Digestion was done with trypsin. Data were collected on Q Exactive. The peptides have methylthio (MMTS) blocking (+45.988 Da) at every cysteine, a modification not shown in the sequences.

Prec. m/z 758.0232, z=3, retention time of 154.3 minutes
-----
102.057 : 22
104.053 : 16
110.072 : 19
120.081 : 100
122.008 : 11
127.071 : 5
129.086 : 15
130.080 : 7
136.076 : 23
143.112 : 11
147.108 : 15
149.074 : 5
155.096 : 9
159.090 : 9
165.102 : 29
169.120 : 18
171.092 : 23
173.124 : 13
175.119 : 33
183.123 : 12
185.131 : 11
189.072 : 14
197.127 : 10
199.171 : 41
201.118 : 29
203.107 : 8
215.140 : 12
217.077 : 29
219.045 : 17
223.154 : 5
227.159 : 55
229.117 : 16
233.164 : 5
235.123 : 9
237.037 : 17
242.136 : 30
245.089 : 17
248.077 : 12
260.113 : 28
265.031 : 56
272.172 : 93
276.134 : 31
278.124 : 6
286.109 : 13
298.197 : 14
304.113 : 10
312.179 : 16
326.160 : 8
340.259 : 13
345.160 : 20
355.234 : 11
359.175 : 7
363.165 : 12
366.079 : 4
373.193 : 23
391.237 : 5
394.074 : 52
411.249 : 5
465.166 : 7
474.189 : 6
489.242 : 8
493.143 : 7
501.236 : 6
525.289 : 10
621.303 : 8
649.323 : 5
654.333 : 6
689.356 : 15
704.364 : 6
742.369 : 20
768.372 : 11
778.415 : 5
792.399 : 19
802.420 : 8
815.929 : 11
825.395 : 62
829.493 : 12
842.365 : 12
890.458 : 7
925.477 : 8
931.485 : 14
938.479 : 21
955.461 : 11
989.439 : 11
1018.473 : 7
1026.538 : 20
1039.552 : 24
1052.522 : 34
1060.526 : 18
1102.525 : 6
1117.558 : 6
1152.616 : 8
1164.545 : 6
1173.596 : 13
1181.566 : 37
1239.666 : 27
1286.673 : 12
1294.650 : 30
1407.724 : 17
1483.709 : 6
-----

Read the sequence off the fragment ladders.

The precursor ion (m/z 758.0232, charge 3+) has a neutral mass of 2271.048 Da.

y ladder, read from the C-terminal end, beginning with water plus a proton (19.018):
y1 175.119: +156.101 = R
y2 312.179: +137.060 = H
y3 411.249: +99.070 = V
y4 525.289: +114.040 = N
y5 654.333: +129.044 = E
y6 768.372: +114.039 = N
y7 825.395: +57.023 = G
y8 938.479: +113.084 = L/I
y9 1052.522: +114.043 = N
y10 1181.566: +129.044 = E
y11 1294.650: +113.084 = L/I
y12 1407.724: +113.074 = L/I
From the final y ion to the whole peptide (MH+): 864.33 = a gap of unknown composition

b series, N-terminal end first, starting from the mass of a proton (1.007):
b2 265.031: +264.024 = a gap that fits C(+45.99) + D (order open)
b3 394.074: +129.043 = E
b4 493.143: +99.069 = V

The complement of y 1407.724 lies 372.20 from b 493.143: a gap of unknown composition

Result: [gap 264.024]EV[gap 372.20]LLENLGNENVHR, incomplete where a mass is shown. Each L may be isoleucine.

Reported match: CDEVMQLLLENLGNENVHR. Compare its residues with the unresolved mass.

264.024: C[Methylthio]D, 264.024 by calculation
372.20: MQL, 372.183 by calculation
Calculated mass 2271.045 Da; observed 2271.048 Da.

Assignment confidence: 99%
Annotation:
104.053  imm(M)
110.072  imm(H)
122.008  a1
175.119  y1
237.037  a2
265.031  b2
312.179  y2
340.259  internal-LLL
355.234  internal-QLL
359.175  internal-VMQ
366.079  a3
373.193  internal-MQL
394.074  b3
411.249  y3
493.143  b4
525.289  y4
654.333  y5
704.364  y12 2+
768.372  y6
815.929  y14-H2O 2+
825.395  y7
890.458  y15 2+
931.485  y16-NH3 2+
938.479  y8
1052.522  y9
1164.545  y10-NH3
1181.566  y10
1294.650  y11
1407.724  y12